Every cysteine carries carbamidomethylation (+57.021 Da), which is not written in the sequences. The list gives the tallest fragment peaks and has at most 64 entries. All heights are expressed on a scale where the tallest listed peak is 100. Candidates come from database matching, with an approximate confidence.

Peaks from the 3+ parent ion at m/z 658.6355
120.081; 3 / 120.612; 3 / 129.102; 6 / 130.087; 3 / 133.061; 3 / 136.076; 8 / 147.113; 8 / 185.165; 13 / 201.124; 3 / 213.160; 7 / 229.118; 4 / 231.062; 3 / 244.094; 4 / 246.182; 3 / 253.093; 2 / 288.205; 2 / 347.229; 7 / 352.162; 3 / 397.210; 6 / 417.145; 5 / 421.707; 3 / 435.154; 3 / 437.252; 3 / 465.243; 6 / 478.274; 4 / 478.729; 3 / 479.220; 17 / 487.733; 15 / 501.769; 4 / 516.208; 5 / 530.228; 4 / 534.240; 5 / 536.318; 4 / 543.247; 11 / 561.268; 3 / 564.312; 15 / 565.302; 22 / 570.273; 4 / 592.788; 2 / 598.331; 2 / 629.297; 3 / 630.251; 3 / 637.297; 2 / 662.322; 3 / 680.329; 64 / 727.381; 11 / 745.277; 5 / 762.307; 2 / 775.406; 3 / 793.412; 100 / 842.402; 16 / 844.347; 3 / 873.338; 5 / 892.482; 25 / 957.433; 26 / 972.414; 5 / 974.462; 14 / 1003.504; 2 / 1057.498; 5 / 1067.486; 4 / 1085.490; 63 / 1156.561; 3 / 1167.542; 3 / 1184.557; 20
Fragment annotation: 288.21 [y2 +LR], 598.33 [y4 +FY], 727.38 [y5 +E], 842.40 [y6 +D], 421.71 [y6^2], 762.31 [b13^2], 120.08 [imm F], 136.08 [imm Y]
Peptide: RGEILDDGM(ox)EDEFYLR 90%
Monoisotopic mass: 1972.8837 Da
Precursor error: +0.5 ppm
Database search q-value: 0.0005
Residues the ladder does not order: R1-E10, L15-R16

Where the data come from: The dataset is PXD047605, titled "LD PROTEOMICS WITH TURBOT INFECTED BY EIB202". The origin of the sample is Scophthalmus maximus. Conditions of this sample: material: liver lipid droplets; time: 48 hours post-injection; treatment: PBS injection (control). For digestion, trypsin was used. Peptides were fragmented with HCD and the spectra were recorded on Q Exactive HF.